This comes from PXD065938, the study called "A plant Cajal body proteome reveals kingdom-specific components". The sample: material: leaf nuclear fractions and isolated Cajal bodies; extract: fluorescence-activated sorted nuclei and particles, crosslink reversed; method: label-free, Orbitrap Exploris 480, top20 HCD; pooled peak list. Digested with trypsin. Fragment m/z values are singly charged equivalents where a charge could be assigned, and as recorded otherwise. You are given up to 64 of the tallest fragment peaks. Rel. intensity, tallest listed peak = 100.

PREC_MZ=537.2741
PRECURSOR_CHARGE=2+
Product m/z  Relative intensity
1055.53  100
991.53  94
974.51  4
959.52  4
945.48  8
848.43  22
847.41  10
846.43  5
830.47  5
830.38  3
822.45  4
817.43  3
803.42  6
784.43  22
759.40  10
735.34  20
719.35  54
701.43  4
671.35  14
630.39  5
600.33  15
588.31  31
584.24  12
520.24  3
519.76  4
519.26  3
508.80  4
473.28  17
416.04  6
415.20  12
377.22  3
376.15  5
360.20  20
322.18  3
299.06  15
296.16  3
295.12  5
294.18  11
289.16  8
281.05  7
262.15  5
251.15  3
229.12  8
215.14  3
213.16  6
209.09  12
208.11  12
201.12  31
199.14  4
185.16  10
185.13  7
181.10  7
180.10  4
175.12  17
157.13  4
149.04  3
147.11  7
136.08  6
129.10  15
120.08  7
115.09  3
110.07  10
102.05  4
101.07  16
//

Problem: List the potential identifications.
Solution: QPLM(+15.99)DLANR
Confidence: secure
Alternatives: nothing close

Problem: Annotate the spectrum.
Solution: a1 at 101.07; y1 at 175.12; b2-H2O at 208.11; b2-NH3 at 209.09; y2 at 289.16; b3-NH3 at 322.18; y3 at 360.20; int(LM(+15.99)D) at 376.15; y4 at 473.28; b5-NH3 at 584.24; y5 at 588.31; y6-CH4SO at 671.35; y6 at 735.34; y7-CH4SO at 784.43; y7 at 848.43; y8 at 945.48

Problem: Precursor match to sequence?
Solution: Calculated m/z: 537.2740; error: +0.1 ppm.